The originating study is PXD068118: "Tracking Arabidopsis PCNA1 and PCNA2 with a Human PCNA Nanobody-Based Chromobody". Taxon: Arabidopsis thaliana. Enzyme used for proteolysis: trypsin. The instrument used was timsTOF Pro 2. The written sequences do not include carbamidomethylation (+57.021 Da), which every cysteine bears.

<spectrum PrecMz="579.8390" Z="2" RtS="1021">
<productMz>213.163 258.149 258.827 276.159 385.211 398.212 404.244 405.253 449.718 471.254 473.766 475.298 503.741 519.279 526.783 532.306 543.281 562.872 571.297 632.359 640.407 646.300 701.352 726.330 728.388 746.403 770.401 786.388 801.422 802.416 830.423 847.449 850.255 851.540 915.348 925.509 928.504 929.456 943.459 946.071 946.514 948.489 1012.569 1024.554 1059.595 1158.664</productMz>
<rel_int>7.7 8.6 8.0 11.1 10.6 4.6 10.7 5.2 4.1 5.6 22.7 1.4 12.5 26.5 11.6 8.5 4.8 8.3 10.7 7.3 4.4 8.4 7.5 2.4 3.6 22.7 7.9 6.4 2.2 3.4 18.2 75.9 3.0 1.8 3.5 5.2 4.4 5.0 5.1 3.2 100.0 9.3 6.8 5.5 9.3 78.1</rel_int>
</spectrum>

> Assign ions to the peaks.
- y8, 946.514
- y7, 847.449
- y4, 519.279
- y8²⁺, 473.766
- y6, 746.403
- y7-NH3, 830.423
- y2, 276.159
- y3, 404.244
- y9, 1059.595
- y2-H2O, 258.149
- b2, 213.163
- y5, 632.359
- b9, 1012.569
- int NIDK, 471.254
- b6, 640.407
- y8-H2O, 928.504
- y6-H2O, 728.388

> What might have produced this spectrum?
VIVTNIDKEK
Estimated confidence: 99%
Close rivals: none found

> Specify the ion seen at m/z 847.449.
The peak at m/z 847.449 belongs to y7, i.e. the last 7 residues (TNIDKEK), charge 1+.

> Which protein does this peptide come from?
(thale cress) hypothetical protein (AT9943_LOCUS11870, A0A7G2ES73), residues 250 to 259 (not unique: other genes encoding it, 1).

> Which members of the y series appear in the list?
y2, y3, y4, y5, y6, y7, y8 and y9.

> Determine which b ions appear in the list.
b2, b6 and b9.